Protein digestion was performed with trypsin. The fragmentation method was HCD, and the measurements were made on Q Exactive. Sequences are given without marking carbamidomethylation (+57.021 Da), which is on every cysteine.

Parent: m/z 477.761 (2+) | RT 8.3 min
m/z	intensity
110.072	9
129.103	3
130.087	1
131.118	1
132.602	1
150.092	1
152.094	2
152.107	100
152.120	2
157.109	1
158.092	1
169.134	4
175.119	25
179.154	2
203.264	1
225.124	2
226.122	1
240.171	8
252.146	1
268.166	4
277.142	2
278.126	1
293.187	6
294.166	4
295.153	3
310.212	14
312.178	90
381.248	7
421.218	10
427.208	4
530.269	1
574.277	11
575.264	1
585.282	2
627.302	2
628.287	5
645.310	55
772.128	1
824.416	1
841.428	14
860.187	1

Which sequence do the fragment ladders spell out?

Taking the precursor at m/z 477.761 with its charge of 2+, we get a neutral mass of 953.507 Da.

y series read C-terminus first; origin at water plus a proton (19.018):
y1 175.119: +156.101 = R
y2 312.178: +137.059 = H
y3 427.208: +115.030 = D
y4 574.277: +147.069 = F
y5 645.310: +71.033 = A
y? 841.428: +196.118 = a gap that could be P + V
How far from the last y ion to MH+? 113.09 = L/I

b series, N-terminal end first, starting from the mass of a proton (1.007):
b? 310.212: +309.205 = an unresolved gap
b? 381.248: +71.036 = A

What the steps support is L{196.118}AFDHR; they leave the rest open. Each L may be isoleucine.

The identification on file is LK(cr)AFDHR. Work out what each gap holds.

K(cr) accounts for the 196.118 gap (calc. 196.121).
The whole peptide comes to 953.508 Da, against 953.507 measured.

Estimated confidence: 0.99
Peak labels: 312.178 y2 | 645.310 y5 | 175.119 y1 | 310.212 b2 | 841.428 y6 | 574.277 y4 | 421.218 y6++ | 110.072 immonium H | 240.171 int. K(cr)A-CO | 381.248 b3 | 293.187 b2-NH3 | 628.287 y5-NH3 | 427.208 y3 | 294.166 y2-H2O | 268.166 int. K(cr)A | 295.153 y2-NH3 | 627.302 y5-H2O | 158.092 y1-NH3 | 824.416 y6-NH3 | 157.109 y1-H2O